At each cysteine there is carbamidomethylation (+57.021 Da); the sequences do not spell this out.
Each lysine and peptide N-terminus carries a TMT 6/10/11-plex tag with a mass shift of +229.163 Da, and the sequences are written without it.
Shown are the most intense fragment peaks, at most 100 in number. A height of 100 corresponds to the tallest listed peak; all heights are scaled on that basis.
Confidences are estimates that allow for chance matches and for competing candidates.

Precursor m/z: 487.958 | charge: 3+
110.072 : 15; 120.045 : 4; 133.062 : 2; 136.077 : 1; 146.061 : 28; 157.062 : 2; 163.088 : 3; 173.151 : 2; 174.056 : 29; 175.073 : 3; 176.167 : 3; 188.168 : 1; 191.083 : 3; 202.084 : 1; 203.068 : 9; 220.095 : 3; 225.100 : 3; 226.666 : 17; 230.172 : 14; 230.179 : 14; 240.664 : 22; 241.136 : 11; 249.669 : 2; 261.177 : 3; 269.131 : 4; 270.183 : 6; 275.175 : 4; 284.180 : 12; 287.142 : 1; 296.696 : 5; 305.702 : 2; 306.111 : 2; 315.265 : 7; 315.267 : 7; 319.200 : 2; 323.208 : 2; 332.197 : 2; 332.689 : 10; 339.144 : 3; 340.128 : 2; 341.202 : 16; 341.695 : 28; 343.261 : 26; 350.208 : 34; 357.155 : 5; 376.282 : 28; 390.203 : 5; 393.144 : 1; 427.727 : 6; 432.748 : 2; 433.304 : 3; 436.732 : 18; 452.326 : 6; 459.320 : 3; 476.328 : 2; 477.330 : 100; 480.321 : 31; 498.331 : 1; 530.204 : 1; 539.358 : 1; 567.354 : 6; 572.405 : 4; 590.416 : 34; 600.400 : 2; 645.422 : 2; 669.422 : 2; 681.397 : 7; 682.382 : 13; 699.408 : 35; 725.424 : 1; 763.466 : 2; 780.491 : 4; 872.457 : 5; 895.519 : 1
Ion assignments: 376.282 (y1), 477.330 (y2), 590.416 (y3), 780.491 (y4), 895.519 (y5), 343.261 (b1), 480.321 (b2), 240.664 (b2(2+)), 567.354 (b3), 284.180 (b3(2+)), 682.382 (b4), 341.695 (b4(2+)), 872.457 (b5), 436.732 (b5(2+)), 459.320 (y2-H2O), 572.405 (y3-H2O), 763.466 (y4-NH3), 275.175 (b3-H2O(2+)), 332.689 (b4-H2O(2+)), 427.727 (b5-H2O(2+)), 315.265 (a1), 452.326 (a2), 539.358 (a3), 175.073 (int(SD-CO)), 203.068 (int(SD)), 225.100 (int(HS)), 306.111 (int(DW[+3.9949])), 340.128 (int(HSD)), 393.144 (int(SDW[+3.9949])), 530.204 (int(HSDW[+3.9949])), 110.072 (imm. H), 230.172 (intact tag)
First choice: IHSDW[+3.9949]LTK - highly likely, 90%
PTMs: oxidation to kynurenine on W5; Molecular formula: C61[13C]8H110N14[15N]2O18; Calculated mass: 1460.8393 Da; Backbone bonds with an ion: 7 of 7; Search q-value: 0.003; Protein match: ATP-dependent Clp protease proteolytic subunit 1 (clpP1, Q250C6); Protein positions: 141-148; Observed mass: 1460.852 Da; Order taken from the database: none

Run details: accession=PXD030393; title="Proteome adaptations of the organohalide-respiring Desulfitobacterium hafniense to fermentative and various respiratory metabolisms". The sample was obtained from Desulfitobacterium hafniense DCB-2. Sample details: strain: DCB-2; material: cells; extract: OFF-Gel peptide fraction; fraction: 09. Digestion of the proteins employed trypsin. The instrument in this experiment was Orbitrap Fusion Lumos; ions were fragmented by HCD.